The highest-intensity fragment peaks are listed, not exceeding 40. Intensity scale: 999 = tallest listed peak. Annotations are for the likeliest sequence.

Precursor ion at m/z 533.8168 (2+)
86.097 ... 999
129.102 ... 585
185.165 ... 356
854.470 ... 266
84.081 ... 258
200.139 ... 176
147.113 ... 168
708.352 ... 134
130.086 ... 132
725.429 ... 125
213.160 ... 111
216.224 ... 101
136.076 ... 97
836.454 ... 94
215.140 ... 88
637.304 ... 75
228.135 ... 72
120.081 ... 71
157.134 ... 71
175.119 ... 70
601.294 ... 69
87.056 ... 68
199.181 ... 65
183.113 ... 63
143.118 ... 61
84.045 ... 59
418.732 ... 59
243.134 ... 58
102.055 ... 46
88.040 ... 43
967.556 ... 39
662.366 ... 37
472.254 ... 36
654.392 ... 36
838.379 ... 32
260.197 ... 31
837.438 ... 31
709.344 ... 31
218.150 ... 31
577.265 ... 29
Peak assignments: [(147.113, "y1 +K"), (260.197, "y2 +I"), (654.392, "y5 +LH[Carbamidomethyl]S"), (725.429, "y6 +A"), (854.470, "y7 +E"), (967.556, "y8 +L"), (213.160, "b2 +VL"), (129.102, "y1-H2O"), (130.086, "y1-NH3"), (836.454, "y7-H2O"), (837.438, "y7-NH3"), (418.732, "y7-H2O++"), (185.165, "a2"), (215.140, "LE-CO internal"), (243.134, "LE internal"), (84.045, "immonium E-H2O"), (84.081, "immonium K-NH3"), (86.097, "immonium L/I"), (102.055, "immonium E")]
Peptide: VLEALH[Carbamidomethyl]SIK
Confidence: moderate, 70%
Alternatives: anything else [very weak, 30%]

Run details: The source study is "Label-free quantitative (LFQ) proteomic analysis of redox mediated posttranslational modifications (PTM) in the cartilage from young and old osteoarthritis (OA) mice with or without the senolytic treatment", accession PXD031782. Source species: Mus musculus. Sample details: strain: C57BL/6; material: knee joint cartilage; health: osteoarthritis (anterior cruciate ligament transection). Peptides were generated by digestion with trypsin. Measured on Q Exactive HF.